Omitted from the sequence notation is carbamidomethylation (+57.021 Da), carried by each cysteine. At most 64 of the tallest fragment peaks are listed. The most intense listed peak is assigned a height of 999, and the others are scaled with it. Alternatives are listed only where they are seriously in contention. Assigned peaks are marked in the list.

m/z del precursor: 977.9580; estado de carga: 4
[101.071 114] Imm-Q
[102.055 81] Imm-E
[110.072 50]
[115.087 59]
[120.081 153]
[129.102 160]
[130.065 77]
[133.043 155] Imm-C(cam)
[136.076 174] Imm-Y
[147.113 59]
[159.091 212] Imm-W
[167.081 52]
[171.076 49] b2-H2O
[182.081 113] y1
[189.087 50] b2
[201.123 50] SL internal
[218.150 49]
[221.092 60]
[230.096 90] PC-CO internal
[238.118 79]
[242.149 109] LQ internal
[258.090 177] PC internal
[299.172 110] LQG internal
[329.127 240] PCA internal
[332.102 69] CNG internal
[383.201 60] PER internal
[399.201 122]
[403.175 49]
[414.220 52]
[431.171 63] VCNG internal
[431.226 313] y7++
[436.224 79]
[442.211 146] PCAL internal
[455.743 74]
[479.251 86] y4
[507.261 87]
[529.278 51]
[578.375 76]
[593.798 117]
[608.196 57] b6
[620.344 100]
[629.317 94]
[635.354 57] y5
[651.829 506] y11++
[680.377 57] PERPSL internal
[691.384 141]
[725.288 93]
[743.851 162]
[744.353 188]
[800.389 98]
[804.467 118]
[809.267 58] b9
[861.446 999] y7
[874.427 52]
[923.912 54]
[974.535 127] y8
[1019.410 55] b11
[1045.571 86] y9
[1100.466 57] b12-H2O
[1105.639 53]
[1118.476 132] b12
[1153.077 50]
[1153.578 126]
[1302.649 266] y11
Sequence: STCSGDSGGPLVCNGVLQGITSWGSEPCALPERPSLY
Chance of being right: 0.90
Formula: C165H258N46O58S3 | Calculated monoisotopic mass: 3907.7815 Da | Precursor error: +5.5 ppm | Share of listed intensity explained: 63% | Protein match: Prostate-specific antigen (KLK3, P07288) | Position in protein: 207-243 | Taxon: Homo sapiens | Observed mass: 3907.803 Da

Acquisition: Sample source (organism): Homo sapiens. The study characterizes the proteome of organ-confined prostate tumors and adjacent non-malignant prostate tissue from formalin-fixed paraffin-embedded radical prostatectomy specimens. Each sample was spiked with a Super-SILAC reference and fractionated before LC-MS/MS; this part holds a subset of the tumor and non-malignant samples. Sample conditions: material: prostate tissue (FFPE radical prostatectomy); extract: whole cell protein extract, SAX fractionated; method: Super-SILAC spike-in reference, Q Exactive. Fragmentation used: HCD.